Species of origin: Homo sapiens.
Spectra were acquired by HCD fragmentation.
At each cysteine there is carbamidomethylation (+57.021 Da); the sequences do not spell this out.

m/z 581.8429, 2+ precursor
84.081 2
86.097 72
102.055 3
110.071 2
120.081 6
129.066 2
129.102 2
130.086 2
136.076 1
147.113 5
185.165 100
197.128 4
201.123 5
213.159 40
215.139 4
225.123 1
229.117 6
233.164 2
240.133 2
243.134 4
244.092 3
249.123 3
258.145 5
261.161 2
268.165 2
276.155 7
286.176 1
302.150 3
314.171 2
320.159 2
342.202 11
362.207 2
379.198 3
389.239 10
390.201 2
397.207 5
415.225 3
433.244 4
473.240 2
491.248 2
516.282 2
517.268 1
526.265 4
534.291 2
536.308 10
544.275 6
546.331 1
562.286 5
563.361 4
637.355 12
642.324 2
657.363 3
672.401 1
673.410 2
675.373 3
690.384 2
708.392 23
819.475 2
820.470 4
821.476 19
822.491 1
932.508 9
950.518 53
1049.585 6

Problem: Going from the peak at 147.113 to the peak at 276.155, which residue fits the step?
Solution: Observed 129.042, residue mass 129.043, matched to glutamate (E).

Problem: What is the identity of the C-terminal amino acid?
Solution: Lysine [K].

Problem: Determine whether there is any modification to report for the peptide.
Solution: No, none to report.

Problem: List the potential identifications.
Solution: LVELATFLEK
Certainty: 99%

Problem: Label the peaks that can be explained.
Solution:
147.113	y1
276.155	y2
389.239	y3
536.308	y4
637.355	y5
708.392	y6
821.476	y7
950.518	y8
1049.585	y9
213.159	b2
342.202	b3
129.102	y1-H2O
130.086	y1-NH3
258.145	y2-H2O
690.384	y6-H2O
932.508	y8-H2O
185.165	a2
201.123	int VE-CO
215.139	int EL-CO
225.123	int EL-H2O
229.117	int VE
233.164	int FL-CO
243.134	int EL
249.123	int TF
261.161	int FL
268.165	int LAT-H2O
286.176	int LAT
302.150	int ATF-H2O
314.171	int ELA
320.159	int ATF
362.207	int TFL
390.201	int FLE
433.244	int LATF
491.248	int TFLE
84.081	imm. K-NH3
86.097	imm. L/I
102.055	imm. E
120.081	imm. F

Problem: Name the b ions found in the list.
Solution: b2 and b3.

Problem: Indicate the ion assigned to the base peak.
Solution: That's a2 at m/z 185.165, in other words the first 2 residues (LV), charge 1+, minus CO.